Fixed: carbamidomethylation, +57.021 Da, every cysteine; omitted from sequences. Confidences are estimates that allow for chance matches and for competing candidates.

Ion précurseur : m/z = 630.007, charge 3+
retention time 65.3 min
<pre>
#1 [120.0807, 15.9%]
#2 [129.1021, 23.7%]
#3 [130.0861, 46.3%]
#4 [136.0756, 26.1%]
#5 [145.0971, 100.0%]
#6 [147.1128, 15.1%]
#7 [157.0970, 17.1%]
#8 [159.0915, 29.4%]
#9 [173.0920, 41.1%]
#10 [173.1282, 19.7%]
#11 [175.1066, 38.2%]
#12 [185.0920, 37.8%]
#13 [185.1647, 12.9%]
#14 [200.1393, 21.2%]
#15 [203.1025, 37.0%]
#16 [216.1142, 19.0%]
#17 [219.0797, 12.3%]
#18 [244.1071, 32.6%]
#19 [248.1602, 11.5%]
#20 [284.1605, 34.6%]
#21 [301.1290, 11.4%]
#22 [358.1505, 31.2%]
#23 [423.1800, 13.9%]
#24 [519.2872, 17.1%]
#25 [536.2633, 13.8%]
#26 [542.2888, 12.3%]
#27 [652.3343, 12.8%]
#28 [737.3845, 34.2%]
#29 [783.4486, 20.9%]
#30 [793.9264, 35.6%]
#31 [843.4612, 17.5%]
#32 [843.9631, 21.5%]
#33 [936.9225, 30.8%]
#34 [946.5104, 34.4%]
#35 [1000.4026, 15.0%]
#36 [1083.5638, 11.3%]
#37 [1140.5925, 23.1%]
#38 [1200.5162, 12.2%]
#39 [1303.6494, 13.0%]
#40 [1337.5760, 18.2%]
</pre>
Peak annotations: 136.0756 [Y immonium]; 175.1066 [a2]; 185.0920 [b2-H2O]; 203.1025 [b2]; 284.1605 [b3-H2O]; 358.1505 [int YGH]; 542.2888 [y9²⁺]; 652.3343 [y11²⁺]; 737.3845 [y13²⁺]; 783.4486 [y7]; 793.9264 [y14²⁺]; 843.4612 [y15²⁺]; 843.9631 [y15²⁺ iso1]; 946.5104 [y8]; 1083.5638 [y9]; 1140.5925 [y10]; 1303.6494 [y11]
Peptide matches: {"TTVLGLYGHYIRPQVGN": 0.99}
Molecular formula: C86H134N24O24
Monoisotopic mass: 1887.0003 Da
Explained intensity: 45%
Source protein: Apolipoprotein A-II (apoa2, A0A8C4DAE6)
Termini: one end was not made by the enzyme
Order not fixed by the main ion series: G5-L6, I11-N17

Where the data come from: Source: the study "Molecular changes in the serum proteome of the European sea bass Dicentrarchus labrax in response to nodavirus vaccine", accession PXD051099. The material is from Dicentrarchus labrax. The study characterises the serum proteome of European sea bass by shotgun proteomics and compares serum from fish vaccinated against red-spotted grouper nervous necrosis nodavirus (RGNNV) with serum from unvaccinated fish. The sample: material: blood serum. Digestion: trypsin. The data come from Orbitrap Exploris 480.